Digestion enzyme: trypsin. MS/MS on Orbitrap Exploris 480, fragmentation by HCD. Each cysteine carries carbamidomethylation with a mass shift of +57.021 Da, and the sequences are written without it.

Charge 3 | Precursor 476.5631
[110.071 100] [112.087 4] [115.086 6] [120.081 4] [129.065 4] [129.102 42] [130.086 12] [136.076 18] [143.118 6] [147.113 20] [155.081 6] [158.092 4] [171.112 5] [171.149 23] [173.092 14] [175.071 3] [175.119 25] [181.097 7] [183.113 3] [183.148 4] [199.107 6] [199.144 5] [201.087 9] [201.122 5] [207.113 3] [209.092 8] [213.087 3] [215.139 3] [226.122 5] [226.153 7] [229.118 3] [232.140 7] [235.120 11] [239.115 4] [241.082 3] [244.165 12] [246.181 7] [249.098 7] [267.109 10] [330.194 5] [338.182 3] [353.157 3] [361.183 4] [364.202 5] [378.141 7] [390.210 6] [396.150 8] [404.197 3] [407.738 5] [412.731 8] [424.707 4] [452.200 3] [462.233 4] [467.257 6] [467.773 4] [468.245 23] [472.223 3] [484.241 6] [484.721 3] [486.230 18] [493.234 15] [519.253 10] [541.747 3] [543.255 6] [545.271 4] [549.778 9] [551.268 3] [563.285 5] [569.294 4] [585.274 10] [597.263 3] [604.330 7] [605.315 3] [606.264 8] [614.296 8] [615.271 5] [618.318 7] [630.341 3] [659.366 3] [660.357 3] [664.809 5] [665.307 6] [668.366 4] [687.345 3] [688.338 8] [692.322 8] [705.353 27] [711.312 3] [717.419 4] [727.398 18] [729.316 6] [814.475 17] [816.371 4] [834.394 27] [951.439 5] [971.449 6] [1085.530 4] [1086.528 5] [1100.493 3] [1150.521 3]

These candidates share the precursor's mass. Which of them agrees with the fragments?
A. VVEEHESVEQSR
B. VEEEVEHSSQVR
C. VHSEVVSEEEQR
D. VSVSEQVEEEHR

A. Per candidate, the matched b and y ions number 12 for A, 3 for B, 2 for C and 2 for D.

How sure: 99%
Fragment matches:
| m/z | ion |
|---|---|
| 110.07 | H immonium |
| 112.09 | R-NH3 immonium |
| 158.09 | y1-NH3 |
| 171.15 | a2 |
| 175.12 | y1 |
| 199.14 | b2 |
| 378.14 | int(EEH-H2O) |
| 390.21 | y3 |
| 396.15 | int(EEH) |
| 486.23 | y8^2 |
| 519.25 | y4 |
| 541.75 | y9-H2O^2 |
| 606.26 | y10-H2O^2 |
| 615.27 | y10^2 |
| 618.32 | y5 |
| 664.81 | y11^2 |
| 665.31 | y11^2+i |
| 687.35 | y6-H2O |
| 705.35 | y6 |
| 834.39 | y7 |
| 971.45 | y8 |
| 1100.49 | y9 |